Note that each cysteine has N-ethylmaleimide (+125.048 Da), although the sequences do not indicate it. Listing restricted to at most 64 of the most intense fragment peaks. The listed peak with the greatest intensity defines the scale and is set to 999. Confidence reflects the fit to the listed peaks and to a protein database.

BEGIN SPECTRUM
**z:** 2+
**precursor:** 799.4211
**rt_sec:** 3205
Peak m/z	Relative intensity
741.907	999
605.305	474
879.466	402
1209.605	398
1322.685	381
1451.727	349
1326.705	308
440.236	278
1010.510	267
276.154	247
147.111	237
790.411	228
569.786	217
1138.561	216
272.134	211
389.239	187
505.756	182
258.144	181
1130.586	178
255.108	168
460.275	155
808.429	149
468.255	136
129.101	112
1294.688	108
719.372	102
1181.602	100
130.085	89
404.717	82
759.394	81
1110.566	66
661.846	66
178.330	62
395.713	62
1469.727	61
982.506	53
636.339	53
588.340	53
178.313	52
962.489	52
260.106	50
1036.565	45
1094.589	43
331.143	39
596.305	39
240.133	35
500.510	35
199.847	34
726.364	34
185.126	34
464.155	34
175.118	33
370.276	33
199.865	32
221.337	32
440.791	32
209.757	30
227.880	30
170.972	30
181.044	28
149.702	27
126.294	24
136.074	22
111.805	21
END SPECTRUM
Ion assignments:
129.10 → y1-H2O
130.09 → y1-NH3
147.11 → y1
185.13 → AL internal
255.11 → b2-NH3
258.14 → y2-H2O
260.11 → MQ internal
272.13 → b2
276.15 → y2
331.14 → AMQ internal
389.24 → y3
395.71 → y7++
404.72 → b8++
440.24 → b9++
460.28 → y4
468.26 → b4
505.76 → b10++
569.79 → b11++
605.31 → b12++
636.34 → b6
661.85 → b13++
719.37 → y6
726.36 → b14++
741.91 → y14++
790.41 → y7
808.43 → b8
879.47 → b9
962.49 → y9
982.51 → a10
1010.51 → b10
1110.57 → a11
1130.59 → y11
1138.56 → b11
1181.60 → a12
1209.61 → b12
1294.69 → a13
1322.69 → b13
1326.71 → y13
1451.73 → b14
First choice: DRPVPATAAMQALEK (confidence 99%)
Molecular formula: C68H116N20O22S
Theoretical neutral mass: 1596.8294 Da
Bonds covered: 11 of 14
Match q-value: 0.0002
Observed mass: 1596.828 Da
Stretches of unproven order: P3-V4, P5-A6, T7-A8

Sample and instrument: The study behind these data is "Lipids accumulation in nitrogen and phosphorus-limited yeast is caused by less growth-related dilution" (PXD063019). Species listed for the study: Yarrowia lipolytica and Rhodotorula toruloides. The sample: strain: IFO0880; material: cells; method: label-free data-dependent acquisition, Orbitrap Fusion Lumos. Peptides were generated by digestion with trypsin. Fragmentation mode: HCD.